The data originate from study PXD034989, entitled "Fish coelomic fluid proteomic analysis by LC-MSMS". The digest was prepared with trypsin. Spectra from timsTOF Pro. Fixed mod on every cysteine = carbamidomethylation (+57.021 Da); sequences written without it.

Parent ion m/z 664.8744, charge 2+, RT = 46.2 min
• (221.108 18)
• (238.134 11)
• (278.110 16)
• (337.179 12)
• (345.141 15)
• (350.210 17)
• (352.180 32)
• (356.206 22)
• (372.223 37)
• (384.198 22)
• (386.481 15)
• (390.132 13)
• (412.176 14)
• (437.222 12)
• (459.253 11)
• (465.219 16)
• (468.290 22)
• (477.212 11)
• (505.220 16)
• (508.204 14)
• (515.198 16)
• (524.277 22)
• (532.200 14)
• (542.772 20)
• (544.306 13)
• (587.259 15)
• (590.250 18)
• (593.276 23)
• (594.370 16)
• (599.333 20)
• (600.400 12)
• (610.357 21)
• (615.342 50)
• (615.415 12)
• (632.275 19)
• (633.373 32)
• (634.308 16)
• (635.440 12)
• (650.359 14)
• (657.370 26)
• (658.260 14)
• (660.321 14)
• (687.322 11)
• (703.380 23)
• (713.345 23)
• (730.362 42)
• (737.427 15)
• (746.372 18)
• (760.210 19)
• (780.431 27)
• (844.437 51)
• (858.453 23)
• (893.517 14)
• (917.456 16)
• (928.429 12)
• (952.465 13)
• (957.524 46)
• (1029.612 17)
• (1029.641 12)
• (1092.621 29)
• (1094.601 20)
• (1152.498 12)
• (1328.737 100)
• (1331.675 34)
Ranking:
1) VHFM[+15.9949]TVLLPQK | 99%
Mods: oxidation on M4; Formula: C62H101N15O15S; Monoisotopic mass: 1327.7322 Da; Mass error: +1.5 ppm; Matched intensity: 33%; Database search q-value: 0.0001; Observed mass: 1327.734 Da; Order taken from the database: M4-T5, V6-L7, P9-K11
Ion assignments: 1328.737 (prec), 844.437 (b7), 615.342 (y10++), 957.524 (b8), 372.223 (y3), 1092.621 (y9), 713.345 (b6-H2O), 356.206 (a3), 384.198 (b3), 468.290 (y4-NH3), 632.275 (b5), 893.517 (b8-CH4SO)